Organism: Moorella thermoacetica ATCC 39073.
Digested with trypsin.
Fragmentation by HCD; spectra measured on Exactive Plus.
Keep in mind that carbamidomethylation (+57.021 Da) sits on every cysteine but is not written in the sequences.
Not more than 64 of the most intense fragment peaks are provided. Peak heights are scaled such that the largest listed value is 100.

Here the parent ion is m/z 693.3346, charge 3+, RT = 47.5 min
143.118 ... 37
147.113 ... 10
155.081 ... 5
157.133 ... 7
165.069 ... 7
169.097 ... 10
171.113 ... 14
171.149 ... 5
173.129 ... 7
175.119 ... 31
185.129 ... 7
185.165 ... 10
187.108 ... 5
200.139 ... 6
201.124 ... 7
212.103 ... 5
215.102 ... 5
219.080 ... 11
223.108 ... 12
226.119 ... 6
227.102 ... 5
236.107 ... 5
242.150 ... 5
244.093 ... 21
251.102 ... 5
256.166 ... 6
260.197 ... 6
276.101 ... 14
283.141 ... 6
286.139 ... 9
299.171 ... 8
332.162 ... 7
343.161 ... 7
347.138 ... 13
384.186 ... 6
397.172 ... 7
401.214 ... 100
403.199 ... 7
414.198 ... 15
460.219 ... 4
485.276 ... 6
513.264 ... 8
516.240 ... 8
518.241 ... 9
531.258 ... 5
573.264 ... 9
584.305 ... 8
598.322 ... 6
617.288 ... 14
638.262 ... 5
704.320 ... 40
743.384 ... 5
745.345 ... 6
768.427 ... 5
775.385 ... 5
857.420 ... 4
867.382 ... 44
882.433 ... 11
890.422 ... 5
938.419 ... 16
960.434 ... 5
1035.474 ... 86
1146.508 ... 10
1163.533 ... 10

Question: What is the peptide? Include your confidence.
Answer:
  GIQDVALAM(+15.99)QPAYSTDPER (99%)

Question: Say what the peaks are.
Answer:
- 143.118: a2
- 157.133: int(AL-CO)
- 169.097: int(PA)
- 171.113: b2
- 175.119: y1
- 185.129: int(AL)
- 187.108: int(DV-CO)
- 215.102: int(DV)
- 219.080: int(AM(+15.99))
- 223.108: int(YS-CO)
- 226.119: int(QP)
- 227.102: int(PE)
- 242.150: int(IQ)
- 244.093: int(QD)
- 251.102: int(YS)
- 256.166: int(ALA)
- 276.101: int(M(+15.99)Q)
- 286.139: int(DVA)
- 299.171: b3
- 332.162: int(LAM(+15.99))
- 343.161: int(QDV)
- 347.138: int(AM(+15.99)Q)
- 384.186: y3-NH3
- 397.172: b4-NH3
- 401.214: y3
- 403.199: int(ALAM(+15.99))
- 414.198: b4
- 460.219: int(LAM(+15.99)Q)
- 513.264: b5
- 516.240: y4
- 518.241: y9^2
- 573.264: y10-H2O^2
- 584.305: b6
- 617.288: y5
- 704.320: y6
- 768.427: b8
- 867.382: y7
- 890.422: y16^2
- 938.419: y8
- 1035.474: y9
- 1146.508: y10-NH3
- 1163.533: y10

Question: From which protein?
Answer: Anti-sigma F factor (spoIIAB, Q2RID3), residues 91 to 109 (shared; other genes: 1).